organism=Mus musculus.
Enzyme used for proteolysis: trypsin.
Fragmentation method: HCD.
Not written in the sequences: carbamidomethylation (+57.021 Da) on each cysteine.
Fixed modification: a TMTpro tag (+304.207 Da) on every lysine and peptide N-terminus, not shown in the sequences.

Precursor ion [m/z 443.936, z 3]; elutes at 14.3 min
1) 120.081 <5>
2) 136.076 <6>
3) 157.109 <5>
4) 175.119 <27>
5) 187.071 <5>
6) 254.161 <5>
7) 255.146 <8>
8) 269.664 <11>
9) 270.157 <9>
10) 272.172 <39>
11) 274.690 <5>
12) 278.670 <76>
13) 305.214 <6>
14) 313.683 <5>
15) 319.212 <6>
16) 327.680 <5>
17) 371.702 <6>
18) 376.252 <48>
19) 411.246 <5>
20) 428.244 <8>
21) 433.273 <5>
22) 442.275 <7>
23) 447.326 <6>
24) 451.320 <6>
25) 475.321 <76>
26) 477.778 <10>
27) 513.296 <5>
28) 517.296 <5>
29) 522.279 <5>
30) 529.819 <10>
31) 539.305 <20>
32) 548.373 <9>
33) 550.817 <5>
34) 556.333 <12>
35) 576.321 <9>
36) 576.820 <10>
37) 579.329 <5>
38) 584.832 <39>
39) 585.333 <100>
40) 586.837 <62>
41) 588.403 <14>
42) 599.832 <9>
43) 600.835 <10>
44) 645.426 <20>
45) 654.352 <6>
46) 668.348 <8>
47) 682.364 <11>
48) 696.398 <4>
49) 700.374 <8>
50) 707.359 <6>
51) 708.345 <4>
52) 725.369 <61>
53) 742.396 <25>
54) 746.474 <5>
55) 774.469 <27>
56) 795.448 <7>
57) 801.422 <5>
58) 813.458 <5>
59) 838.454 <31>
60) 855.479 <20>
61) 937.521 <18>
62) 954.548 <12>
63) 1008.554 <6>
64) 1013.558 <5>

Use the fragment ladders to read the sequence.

The uncharged mass of the precursor at m/z 443.936 (3+) is 1328.786 Da.

y series read C-terminus first; origin at water plus a proton (19.018):
y1 175.119: +156.101 = R
y2 272.172: +97.053 = P
y4 556.333: +284.161 = possibly Q + R
y 742.396: +186.063 = possibly W, or A + D, or E + G
y 855.479: +113.083 = L/I
y 954.548: +99.069 = V
From: last y ion; to: whole peptide (MH+); difference: 375.25 = A with the terminal +304.21

The b series goes from the N-terminus, and its starting value is a proton (1.007):
b1 376.252: +375.245 = A with the terminal +304.21
b2 475.321: +99.069 = V
b3 588.403: +113.082 = L/I
b4 645.426: +57.023 = G
b5 774.469: +129.043 = E

Combined: AVLGE<284.161>PR. These steps give only the mass of each gap. Any L could be I.

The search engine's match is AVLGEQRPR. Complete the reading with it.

The gap of 284.161 is QR, calculated 284.160.
Its calculated mass is 1328.785 Da, and the precursor gives 1328.786.

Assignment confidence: high, 99%
What each peak is: 175.12: y1, 272.17: y2, 556.33: y4, 278.67: y4(2+), 742.40: y6, 371.70: y6(2+), 855.48: y7, 428.24: y7(2+), 954.55: y8, 477.78: y8(2+), 376.25: b1, 475.32: b2, 588.40: b3, 645.43: b4, 774.47: b5, 529.82: b7(2+), 157.11: y1-H2O, 254.16: y2-H2O, 255.15: y2-NH3, 411.25: y3-NH3, 539.31: y4-NH3, 270.16: y4-NH3(2+), 668.35: y5-NH3, 725.37: y6-NH3, 838.45: y7-NH3, 937.52: y8-NH3, 447.33: a2, 746.47: a5, 187.07: internal GE, 305.21: cleaved tag